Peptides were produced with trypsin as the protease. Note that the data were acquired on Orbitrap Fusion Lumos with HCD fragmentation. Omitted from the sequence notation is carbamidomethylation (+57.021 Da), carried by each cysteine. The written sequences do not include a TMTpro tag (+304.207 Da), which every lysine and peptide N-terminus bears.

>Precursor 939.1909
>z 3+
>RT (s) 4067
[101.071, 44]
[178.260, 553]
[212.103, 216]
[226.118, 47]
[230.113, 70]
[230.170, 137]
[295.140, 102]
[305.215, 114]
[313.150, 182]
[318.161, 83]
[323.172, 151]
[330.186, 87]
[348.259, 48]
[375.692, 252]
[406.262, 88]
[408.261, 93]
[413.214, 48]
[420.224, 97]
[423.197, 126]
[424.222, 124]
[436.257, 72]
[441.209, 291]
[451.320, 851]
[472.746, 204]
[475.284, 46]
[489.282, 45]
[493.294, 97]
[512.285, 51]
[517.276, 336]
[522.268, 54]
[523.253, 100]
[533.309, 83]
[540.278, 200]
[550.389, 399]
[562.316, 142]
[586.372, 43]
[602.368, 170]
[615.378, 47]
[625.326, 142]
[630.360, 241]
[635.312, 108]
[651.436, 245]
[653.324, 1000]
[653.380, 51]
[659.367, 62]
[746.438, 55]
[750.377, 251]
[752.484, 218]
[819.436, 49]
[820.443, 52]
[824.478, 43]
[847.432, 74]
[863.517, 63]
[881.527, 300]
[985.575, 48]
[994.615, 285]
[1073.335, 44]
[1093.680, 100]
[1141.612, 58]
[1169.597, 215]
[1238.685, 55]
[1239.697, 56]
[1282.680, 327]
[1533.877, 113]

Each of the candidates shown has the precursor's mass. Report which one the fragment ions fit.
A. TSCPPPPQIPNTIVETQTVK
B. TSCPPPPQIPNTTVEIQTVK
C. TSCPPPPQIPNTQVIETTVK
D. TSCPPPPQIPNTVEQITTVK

C
Matching b and y ions: 11 for A, 11 for B, 15 for C and 12 for D.

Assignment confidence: firm, 99%
Peak identities: immonium Q at 101.071; PN internal at 212.103; PQ internal at 226.118; TQ internal at 230.113; PNT-18 internal at 295.140; tag ion at 305.215; PNT internal at 313.150; PPQ internal at 323.172; b1 at 406.262; PPPQ internal at 420.224; PPQI internal at 436.257; PNTQ internal at 441.209; y1 at 451.320; b2-18 at 475.284; b2 at 493.294; PPPPQ internal at 517.276; PPPQI internal at 533.309; PNTQV internal at 540.278; y2 at 550.389; y8-18^2 at 602.368; a3 at 625.326; PPPPQI internal at 630.360; b3-18 at 635.312; y3 at 651.436; b3 at 653.324; y9-17^2 at 653.380; b4 at 750.377; y4 at 752.484; a5 at 819.436; b5 at 847.432; y5-18 at 863.517; y5 at 881.527; y6 at 994.615; y7 at 1093.680; b8 at 1169.597; b9 at 1282.680; y11 at 1533.877